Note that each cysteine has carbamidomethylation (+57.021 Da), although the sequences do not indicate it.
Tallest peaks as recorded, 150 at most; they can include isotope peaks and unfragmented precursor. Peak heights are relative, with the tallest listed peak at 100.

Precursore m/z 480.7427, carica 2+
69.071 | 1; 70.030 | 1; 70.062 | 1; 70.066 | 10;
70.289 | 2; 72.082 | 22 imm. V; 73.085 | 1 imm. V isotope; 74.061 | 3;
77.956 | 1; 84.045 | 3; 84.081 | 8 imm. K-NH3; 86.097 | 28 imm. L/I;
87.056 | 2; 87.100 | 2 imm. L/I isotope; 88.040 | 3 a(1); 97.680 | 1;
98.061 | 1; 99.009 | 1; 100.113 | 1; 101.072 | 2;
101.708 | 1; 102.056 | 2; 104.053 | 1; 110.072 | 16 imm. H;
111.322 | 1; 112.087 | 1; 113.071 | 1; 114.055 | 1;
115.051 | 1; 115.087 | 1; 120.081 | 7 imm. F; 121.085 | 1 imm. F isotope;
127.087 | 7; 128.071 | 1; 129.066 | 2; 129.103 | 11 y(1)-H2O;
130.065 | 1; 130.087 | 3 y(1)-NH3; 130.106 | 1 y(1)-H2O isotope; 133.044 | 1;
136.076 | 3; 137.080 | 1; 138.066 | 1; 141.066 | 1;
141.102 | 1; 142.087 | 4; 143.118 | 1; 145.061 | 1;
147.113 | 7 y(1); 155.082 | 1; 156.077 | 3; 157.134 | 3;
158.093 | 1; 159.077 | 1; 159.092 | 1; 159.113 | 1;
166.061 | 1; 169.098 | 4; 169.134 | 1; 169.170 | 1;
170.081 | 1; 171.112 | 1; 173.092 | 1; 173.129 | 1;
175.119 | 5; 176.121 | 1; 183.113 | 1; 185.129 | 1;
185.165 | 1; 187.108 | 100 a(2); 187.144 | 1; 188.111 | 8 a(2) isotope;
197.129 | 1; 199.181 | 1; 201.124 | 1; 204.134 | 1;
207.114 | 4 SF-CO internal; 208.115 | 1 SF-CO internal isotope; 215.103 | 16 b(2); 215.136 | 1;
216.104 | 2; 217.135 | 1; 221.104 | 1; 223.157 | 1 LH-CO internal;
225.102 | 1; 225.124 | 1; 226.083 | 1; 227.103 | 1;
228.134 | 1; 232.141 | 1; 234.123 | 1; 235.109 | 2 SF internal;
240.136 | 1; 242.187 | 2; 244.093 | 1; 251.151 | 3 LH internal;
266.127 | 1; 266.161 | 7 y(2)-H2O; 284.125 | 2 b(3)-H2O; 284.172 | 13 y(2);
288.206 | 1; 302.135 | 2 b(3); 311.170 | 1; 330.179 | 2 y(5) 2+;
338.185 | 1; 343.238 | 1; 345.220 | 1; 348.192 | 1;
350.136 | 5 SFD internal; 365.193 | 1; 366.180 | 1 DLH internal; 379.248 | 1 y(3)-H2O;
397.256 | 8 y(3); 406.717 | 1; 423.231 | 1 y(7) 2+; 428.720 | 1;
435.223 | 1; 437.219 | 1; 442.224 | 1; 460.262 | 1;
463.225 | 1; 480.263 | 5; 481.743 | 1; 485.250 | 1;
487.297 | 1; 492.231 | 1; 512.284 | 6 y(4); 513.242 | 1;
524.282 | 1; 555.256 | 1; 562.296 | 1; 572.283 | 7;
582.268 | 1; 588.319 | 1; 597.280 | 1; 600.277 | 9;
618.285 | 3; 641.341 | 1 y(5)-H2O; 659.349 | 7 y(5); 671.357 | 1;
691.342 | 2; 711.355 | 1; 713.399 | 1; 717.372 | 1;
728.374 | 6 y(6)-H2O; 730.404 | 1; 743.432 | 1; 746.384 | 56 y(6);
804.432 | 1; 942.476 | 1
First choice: DVSFDLHK
Confidence: 0.99
Modifications: none
Chemical formula: C43H65N11O14
Calculated monoisotopic mass: 959.4712 Da
Precursor error: -0.4 ppm
Share of listed intensity explained: 71%
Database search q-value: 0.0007
Order taken from the database: none

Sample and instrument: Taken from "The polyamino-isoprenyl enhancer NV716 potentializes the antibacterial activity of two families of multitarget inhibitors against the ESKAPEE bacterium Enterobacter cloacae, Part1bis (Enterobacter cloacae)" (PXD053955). Sample: Enterobacter cloacae. Sample details: strain: ATCC 23355; material: cell lysate; extract: streptavidin enrichment of click-labelled proteins. Proteins were digested with trypsin. Spectra were acquired on Q Exactive Plus. Fragment m/z values are singly charged equivalents where a charge could be assigned, and as recorded otherwise.